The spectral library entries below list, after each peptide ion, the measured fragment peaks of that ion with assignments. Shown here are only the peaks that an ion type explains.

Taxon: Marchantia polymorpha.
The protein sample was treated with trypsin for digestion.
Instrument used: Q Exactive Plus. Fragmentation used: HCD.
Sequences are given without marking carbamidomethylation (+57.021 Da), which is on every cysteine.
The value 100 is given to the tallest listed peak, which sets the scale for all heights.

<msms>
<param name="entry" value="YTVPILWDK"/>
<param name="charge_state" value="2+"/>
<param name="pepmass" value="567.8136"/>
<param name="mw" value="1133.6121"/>
<mz>971.556 870.506 771.438 674.388 625.333 561.302 510.307 448.218 435.757 423.295 415.195 386.223 346.175 324.227 265.117 262.139 247.107 237.123 211.144 197.128 183.149 159.091 147.112 136.075 130.086 129.102</mz>
<height>8.3 22.1 100.0 7.2 12.0 24.7 6.7 27.0 3.9 2.8 2.9 27.5 18.1 18.4 32.9 8.6 79.8 34.6 16.2 2.6 15.1 2.6 8.7 47.3 3.4 10.3</height>
<ion>"y8" "y7" "y6" "y5" "internal PILWD" "y4" "internal PILW" "y3" "y7++" "internal VPIL" "internal LWD" "y6++" "b3-H2O" "internal PIL" "b2" "y2" "b2-H2O" "a2" "internal PI" "internal VP" "internal PI-CO" "imm(W)" "y1" "imm(Y)" "y1-NH3" "y1-H2O"</ion>
</msms>
Confidence: 99%

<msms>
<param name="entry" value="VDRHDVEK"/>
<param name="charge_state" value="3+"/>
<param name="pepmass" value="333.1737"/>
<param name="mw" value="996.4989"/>
<mz>623.289 524.221 449.723 409.194 375.224 312.148 276.156 258.144 254.635 187.107 147.113 130.086 129.102 112.087 110.072 102.055</mz>
<height>37.9 49.2 68.0 15.6 11.4 66.8 28.9 33.6 11.5 10.8 69.5 62.8 100.0 17.3 62.0 20.1</height>
<ion>"b5" "internal DRHD" "y7++" "internal DRH" "y3" "b5++" "y2" "y2-H2O" "b4++" "a2" "y1" "y1-NH3" "y1-H2O" "imm(R-NH3)" "imm(H)" "imm(E)"</ion>
</msms>
Confidence: 99%